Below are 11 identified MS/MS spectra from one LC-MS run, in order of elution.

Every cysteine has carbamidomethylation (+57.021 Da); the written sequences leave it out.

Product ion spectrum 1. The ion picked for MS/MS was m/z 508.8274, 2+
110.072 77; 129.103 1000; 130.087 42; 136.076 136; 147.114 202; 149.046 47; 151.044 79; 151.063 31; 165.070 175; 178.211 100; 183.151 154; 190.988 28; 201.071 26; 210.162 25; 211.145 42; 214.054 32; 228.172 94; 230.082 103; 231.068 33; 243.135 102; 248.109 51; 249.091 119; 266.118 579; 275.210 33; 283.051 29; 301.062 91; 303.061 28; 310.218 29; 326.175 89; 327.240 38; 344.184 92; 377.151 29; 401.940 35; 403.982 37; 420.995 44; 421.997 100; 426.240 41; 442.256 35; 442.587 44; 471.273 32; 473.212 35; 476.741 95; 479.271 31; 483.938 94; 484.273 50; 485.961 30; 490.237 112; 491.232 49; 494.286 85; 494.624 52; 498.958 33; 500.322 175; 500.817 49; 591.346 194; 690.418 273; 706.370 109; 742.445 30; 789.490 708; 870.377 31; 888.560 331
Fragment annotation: 147.114 [y1+ +K]; 275.210 [y2+ +K]; 591.346 [y5+ +SQT]; 690.418 [y6+ +V]; 789.490 [y7+ +V]; 888.560 [y8+ +V]; 228.172 [b2+ +KV]; 327.240 [b3+ +V]; 742.445 [b7+]; 129.103 [y1-H2O+]; 130.087 [y1-NH3+]; 210.162 [b2-H2O+]; 211.145 [b2-NH3+]; 310.218 [b3-NH3+]; 500.322 [precursor-NH3++]
Peptide: KVVVSQTKK (0.99)
Elemental formula: C45H85N13O13
Cleavages seen: 6 of 8
Observed mass: 1015.640 Da

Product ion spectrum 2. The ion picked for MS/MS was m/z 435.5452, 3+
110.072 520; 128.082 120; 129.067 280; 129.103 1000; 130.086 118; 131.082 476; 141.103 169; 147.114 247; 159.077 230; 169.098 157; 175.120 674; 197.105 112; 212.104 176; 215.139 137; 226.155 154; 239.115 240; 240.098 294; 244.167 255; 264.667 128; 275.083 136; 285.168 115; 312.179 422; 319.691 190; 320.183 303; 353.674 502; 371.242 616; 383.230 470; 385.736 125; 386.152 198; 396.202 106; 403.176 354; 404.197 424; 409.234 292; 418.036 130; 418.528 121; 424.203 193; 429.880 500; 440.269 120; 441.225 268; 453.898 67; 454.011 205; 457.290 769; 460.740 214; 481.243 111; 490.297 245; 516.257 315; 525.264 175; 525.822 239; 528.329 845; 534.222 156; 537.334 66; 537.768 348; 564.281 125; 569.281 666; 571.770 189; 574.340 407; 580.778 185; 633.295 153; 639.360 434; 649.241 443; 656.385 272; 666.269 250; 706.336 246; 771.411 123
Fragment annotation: 147.114 [y1+ +K]; 244.167 [y2+ +P]; 457.290 [y4+ +GR]; 528.329 [y5+ +A]; 264.667 [y5++]; 656.385 [y6+ +Q]; 771.411 [y7+ +D]; 403.176 [b3+ +KCN]; 534.222 [b4+ +M]; 649.241 [b5+ +D]; 129.103 [y1-H2O+]; 130.086 [y1-NH3+]; 226.155 [y2-H2O+]; 440.269 [y4-NH3+]; 639.360 [y6-NH3+]; 320.183 [y6-NH3++]; 386.152 [b3-NH3+]; 285.168 [internal-AGR]
Peptide: KCNMDQAGRPK (0.99)
Elemental formula: C51H89N19O17S2
Cleavages seen: 7 of 10
Observed mass: 1303.614 Da

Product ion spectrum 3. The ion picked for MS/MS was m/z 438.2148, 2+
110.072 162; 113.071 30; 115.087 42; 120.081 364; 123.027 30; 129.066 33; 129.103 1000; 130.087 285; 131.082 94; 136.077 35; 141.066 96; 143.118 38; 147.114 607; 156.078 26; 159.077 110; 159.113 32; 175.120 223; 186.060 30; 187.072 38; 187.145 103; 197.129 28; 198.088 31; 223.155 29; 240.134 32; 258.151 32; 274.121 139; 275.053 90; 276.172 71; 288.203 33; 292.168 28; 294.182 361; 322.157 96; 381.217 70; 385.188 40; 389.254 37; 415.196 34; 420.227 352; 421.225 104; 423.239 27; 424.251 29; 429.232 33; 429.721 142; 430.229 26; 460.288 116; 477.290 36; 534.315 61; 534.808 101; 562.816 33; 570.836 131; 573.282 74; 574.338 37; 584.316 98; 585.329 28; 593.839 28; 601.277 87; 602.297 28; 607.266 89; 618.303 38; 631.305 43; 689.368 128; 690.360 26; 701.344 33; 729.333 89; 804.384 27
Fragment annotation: 175.120 [y1+ +R]; 288.203 [y2+ +I]; 389.254 [y3+ +T]; 460.288 [y4+ +A]; 574.338 [y5+ +N]; 689.368 [y6+ +D]; 804.384 [y7+ +D]; 187.072 [b2+ +AD]; 159.077 [a2+]
Peptide: ADDNATIR (0.90)
Elemental formula: C34H58N12O15
Cleavages seen: 7 of 7
Observed mass: 874.415 Da

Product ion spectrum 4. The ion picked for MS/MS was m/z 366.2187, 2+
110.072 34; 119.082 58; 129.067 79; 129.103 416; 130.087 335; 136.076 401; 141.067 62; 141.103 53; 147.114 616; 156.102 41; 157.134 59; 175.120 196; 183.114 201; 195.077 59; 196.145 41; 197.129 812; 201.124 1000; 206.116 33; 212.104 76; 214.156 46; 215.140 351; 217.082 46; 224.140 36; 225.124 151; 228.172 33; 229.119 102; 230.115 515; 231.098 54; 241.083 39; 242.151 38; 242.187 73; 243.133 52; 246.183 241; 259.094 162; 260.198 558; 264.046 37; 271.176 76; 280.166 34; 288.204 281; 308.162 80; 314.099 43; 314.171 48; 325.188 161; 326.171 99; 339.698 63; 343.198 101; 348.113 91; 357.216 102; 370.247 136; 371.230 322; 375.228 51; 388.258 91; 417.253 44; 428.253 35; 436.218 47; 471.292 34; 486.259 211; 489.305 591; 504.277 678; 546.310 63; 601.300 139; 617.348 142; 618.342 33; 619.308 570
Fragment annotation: 147.114 [y1+ +K]; 246.183 [y2+ +V]; 375.228 [y3+ +E]; 201.124 [b2+ +IS]; 357.216 [b4+ +GV]; 486.259 [b5+ +E]; 129.103 [y1-H2O+]; 130.087 [y1-NH3+]; 228.172 [y2-H2O+]; 183.114 [b2-H2O+]
Peptide: ISGVEVK (0.90)
Elemental formula: C32H58N8O11
Cleavages seen: 4 of 6
Observed mass: 730.423 Da

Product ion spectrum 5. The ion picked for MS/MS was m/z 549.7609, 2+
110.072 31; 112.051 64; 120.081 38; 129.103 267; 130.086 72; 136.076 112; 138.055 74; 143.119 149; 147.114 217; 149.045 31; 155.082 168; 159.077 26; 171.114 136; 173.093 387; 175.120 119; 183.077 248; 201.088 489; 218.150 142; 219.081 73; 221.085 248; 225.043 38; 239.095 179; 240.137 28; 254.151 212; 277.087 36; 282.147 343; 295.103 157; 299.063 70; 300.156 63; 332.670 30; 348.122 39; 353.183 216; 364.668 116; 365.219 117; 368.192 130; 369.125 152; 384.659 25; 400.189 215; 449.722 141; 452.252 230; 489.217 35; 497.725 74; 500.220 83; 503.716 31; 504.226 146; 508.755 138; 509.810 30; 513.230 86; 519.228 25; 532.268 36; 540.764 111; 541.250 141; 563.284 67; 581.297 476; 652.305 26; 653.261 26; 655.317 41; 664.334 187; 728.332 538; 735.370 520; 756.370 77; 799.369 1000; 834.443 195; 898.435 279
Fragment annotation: 147.114 [y1+ +K]; 218.150 [y2+ +A]; 365.219 [y3+ +F]; 452.252 [y4+ +S]; 581.297 [y5+ +E]; 728.332 [y6+ +M[+15.9949]]; 364.668 [y6++]; 799.369 [y7+ +A]; 400.189 [y7++]; 898.435 [y8+ +V]; 449.722 [y8++]; 201.088 [b2+ +EA]; 300.156 [b3+ +V]; 129.103 [y1-H2O+]; 130.086 [y1-NH3+]; 563.284 [y5-H2O+]; 664.334 [y6-CH4SO+]; 332.670 [y6-CH4SO++]; 735.370 [y7-CH4SO+]; 368.192 [y7-CH4SO++]; 834.443 [y8-CH4SO+]; 183.077 [b2-H2O+]; 282.147 [b3-H2O+]; 353.183 [b4-H2O+]; 500.220 [b5-H2O+]; 173.093 [a2+]; 540.764 [precursor-H2O++]; 541.250 [precursor-NH3++]; 143.119 [internal-AV-CO]; 171.114 [internal-AV]; 219.081 [internal-AM[+15.9949]]; 277.087 [internal-M[+15.9949]E]; 348.122 [internal-AM[+15.9949]E]; 120.081 [F immonium]
Peptide: EAVAM[+15.9949]ESFAK (0.99)
Elemental formula: C47H75N11O17S
Cleavages seen: 8 of 9
Observed mass: 1097.507 Da

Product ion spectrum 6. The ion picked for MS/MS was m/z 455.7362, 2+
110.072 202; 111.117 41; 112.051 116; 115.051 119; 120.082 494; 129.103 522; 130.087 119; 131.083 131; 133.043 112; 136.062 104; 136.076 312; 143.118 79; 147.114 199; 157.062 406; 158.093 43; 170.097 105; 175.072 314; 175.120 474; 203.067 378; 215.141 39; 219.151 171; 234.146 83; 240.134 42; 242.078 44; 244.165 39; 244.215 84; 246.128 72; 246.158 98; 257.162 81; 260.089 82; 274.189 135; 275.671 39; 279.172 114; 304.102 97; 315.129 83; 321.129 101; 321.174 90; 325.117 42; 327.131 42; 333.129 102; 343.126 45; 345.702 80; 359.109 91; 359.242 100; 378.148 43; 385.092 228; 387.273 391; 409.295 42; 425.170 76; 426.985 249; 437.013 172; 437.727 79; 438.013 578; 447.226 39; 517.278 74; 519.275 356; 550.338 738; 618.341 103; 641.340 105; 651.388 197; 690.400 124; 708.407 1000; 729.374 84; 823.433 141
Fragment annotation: 175.120 [y1+ +R]; 274.189 [y2+ +V]; 387.273 [y3+ +L]; 550.338 [y4+ +Y]; 275.671 [y4++]; 651.388 [y5+ +T]; 708.407 [y6+ +G]; 823.433 [y7+ +D]; 203.067 [b2+ +SD]; 260.089 [b3+ +G]; 158.093 [y1-NH3+]; 257.162 [y2-NH3+]; 690.400 [y6-H2O+]; 345.702 [y6-H2O++]; 242.078 [b3-H2O+]; 343.126 [b4-H2O+]; 175.072 [a2+]; 447.226 [precursor-NH3++]; 136.076 [Y immonium]
Peptide: SDGTYLVR (0.99)
Elemental formula: C39H63N11O14
Cleavages seen: 7 of 7
Observed mass: 909.458 Da

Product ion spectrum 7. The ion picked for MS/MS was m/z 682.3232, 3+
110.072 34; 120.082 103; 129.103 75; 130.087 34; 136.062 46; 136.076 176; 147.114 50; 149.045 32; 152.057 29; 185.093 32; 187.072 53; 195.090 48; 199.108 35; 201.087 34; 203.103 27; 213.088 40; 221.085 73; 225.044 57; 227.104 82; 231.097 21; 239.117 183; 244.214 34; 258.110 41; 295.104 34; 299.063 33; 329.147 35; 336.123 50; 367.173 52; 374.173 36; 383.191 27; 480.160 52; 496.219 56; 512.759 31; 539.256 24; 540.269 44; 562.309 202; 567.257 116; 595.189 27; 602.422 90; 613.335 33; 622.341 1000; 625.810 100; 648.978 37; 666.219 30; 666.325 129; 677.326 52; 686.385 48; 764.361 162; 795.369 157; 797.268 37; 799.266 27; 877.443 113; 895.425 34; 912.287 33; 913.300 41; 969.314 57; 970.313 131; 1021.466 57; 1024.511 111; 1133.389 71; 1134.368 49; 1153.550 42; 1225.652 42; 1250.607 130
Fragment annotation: 147.114 [y1+ +K]; 540.269 [y4+ +ETY]; 677.326 [y5+ +H]; 764.361 [y6+ +S]; 877.443 [y7+ +I]; 1024.511 [y8+ +F]; 512.759 [y8++]; 1153.550 [y9+ +E]; 1250.607 [y10+ +P]; 625.810 [y10++]; 239.117 [b2+ +TH]; 367.173 [b3+ +Q]; 496.219 [b4+ +E]; 567.257 [b5+ +A]; 666.325 [b6+ +V]; 795.369 [b7+ +E]; 1021.466 [b9+ +PE]; 129.103 [y1-H2O+]; 130.087 [y1-NH3+]; 374.173 [y6-NH3++]; 895.425 [y15-NH3++]; 539.256 [a5+]; 199.108 [internal-EP-CO]; 201.087 [internal-EA]; 203.103 [internal-ET-CO]; 213.088 [internal-ET-H2O]; 227.104 [internal-EP]; 231.097 [internal-ET]; 258.110 [internal-QE]; 329.147 [internal-QEA]; 110.072 [H immonium]; 120.082 [F immonium]; 136.076 [Y immonium]
Peptide: THQEAVEPEFISHETYK (0.99)
Elemental formula: C91H133N23O31
Cleavages seen: 13 of 16
Observed mass: 2043.948 Da

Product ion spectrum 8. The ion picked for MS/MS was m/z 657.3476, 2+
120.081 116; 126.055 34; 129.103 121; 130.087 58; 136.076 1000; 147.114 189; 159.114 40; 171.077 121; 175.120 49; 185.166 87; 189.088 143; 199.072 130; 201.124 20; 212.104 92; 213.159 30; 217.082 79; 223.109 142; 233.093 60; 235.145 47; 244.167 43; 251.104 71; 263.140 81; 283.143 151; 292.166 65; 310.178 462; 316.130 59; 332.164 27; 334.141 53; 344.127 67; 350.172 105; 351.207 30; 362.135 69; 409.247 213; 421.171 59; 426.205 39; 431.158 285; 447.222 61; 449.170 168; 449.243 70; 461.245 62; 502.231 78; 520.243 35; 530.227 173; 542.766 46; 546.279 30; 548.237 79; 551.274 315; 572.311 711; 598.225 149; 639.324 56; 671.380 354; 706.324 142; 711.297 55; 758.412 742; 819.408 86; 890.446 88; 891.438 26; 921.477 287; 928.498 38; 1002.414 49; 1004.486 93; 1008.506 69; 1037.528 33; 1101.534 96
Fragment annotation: 147.114 [y1+ +K]; 447.222 [y5+]; 706.324 [y7+ +CV]; 819.408 [y8+ +I]; 890.446 [y9+ +A]; 1004.486 [y10+ +N]; 1101.534 [y11+ +P]; 551.274 [y11++]; 213.159 [b2+ +VL]; 129.103 [y1-H2O+]; 130.087 [y1-NH3+]; 542.766 [y11-NH3++]; 185.166 [a2+]
Peptide: VLPNAICVGAGDK (0.99)
Elemental formula: C56H96N16O18S
Cleavages seen: 7 of 12
Observed mass: 1312.681 Da

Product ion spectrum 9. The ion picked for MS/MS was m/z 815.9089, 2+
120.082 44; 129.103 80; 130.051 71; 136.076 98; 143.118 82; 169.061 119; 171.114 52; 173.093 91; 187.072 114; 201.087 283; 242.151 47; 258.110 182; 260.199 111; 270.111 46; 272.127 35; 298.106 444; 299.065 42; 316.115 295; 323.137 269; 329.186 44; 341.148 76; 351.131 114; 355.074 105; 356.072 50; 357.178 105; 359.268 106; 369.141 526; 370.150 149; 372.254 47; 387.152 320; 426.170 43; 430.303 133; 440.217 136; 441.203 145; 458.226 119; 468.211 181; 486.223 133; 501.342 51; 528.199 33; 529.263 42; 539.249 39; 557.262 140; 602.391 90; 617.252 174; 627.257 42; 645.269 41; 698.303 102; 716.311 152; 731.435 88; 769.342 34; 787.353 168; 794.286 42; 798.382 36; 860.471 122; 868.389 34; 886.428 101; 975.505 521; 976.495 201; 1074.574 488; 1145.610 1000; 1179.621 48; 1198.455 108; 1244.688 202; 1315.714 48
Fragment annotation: 260.199 [y2+ +LK]; 359.268 [y3+ +V]; 430.303 [y4+ +A]; 501.342 [y5+ +A]; 602.391 [y6+ +T]; 731.435 [y7+ +E]; 860.471 [y8+ +E]; 975.505 [y9+ +D]; 1074.574 [y10+ +V]; 1145.610 [y11+ +A]; 1244.688 [y12+ +V]; 1315.714 [y13+ +A]; 187.072 [b2+ +EG]; 316.115 [b3+ +E]; 387.152 [b4+ +A]; 486.223 [b5+ +V]; 557.262 [b6+ +A]; 129.103 [y1-H2O+]; 169.061 [b2-H2O+]; 298.106 [b3-H2O+]; 369.141 [b4-H2O+]; 468.211 [b5-H2O+]; 539.249 [b6-H2O+]; 458.226 [a5+]; 529.263 [a6+]; 143.118 [internal-AV-CO]; 171.114 [internal-AV]; 173.093 [internal-TA]; 201.087 [internal-EA]; 242.151 [internal-AVA]; 258.110 [internal-GEA]; 357.178 [internal-GEAV]
Peptide: EGEAVAVDEETAAVLK (0.99)
Elemental formula: C69H115N17O28
Cleavages seen: 13 of 15
Observed mass: 1629.803 Da

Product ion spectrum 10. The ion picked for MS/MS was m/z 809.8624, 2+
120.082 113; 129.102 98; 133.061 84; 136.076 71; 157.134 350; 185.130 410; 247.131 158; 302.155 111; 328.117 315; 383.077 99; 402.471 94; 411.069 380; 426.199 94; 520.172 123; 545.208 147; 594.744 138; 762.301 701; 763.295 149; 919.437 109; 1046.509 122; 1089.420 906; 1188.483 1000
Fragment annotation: 247.131 [y2+ +LD]; 762.301 [b6+]; 1089.420 [b9+ +PDD]; 1188.483 [b10+ +V]; 157.134 [internal-IA-CO]; 185.130 [internal-IA]; 328.117 [internal-DPD]; 520.172 [internal-QM[+15.9949]ED]
Peptide: LEQM[+15.9949]EDPDDVIALD (0.90)
Elemental formula: C67H107N15O29S
Cleavages seen: 4 of 13
Observed mass: 1617.710 Da

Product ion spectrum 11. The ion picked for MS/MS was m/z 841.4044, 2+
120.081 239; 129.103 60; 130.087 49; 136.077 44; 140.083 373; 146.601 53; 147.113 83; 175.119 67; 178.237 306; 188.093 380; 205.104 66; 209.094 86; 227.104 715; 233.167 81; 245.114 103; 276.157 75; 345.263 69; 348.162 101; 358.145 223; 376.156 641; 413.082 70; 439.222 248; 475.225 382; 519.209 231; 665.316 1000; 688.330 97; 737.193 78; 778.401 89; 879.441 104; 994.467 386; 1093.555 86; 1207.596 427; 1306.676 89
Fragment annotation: 147.113 [y1+ +K]; 276.157 [y2+ +E]; 439.222 [y3+ +Y]; 665.316 [y5+ +PE]; 778.401 [y6+ +L]; 879.441 [y7+ +T]; 994.467 [y8+ +D]; 1093.555 [y9+ +V]; 1207.596 [y10+ +N]; 1306.676 [y11+ +V]; 245.114 [b2+ +[+42.0106]-TT]; 376.156 [b3+ +M]; 475.225 [b4+ +V]; 688.330 [b6+ +NV]; 129.103 [y1-H2O+]; 130.087 [y1-NH3+]; 227.104 [b2-H2O+]; 358.145 [b3-H2O+]; 348.162 [a3+]; 519.209 [internal-PEYE]; 136.077 [Y immonium]
Peptide: [+42.0106]-TTMVNVDTLPEYEK (0.99)
Elemental formula: C73H116N16O27S
Cleavages seen: 11 of 13
Observed mass: 1680.794 Da

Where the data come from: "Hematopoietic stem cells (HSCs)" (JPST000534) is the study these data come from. Source organism: Mus musculus. Sample details: material: hematopoietic stem cells. Enzymatic digestion was performed using trypsin. Data acquired on Orbitrap Fusion Lumos.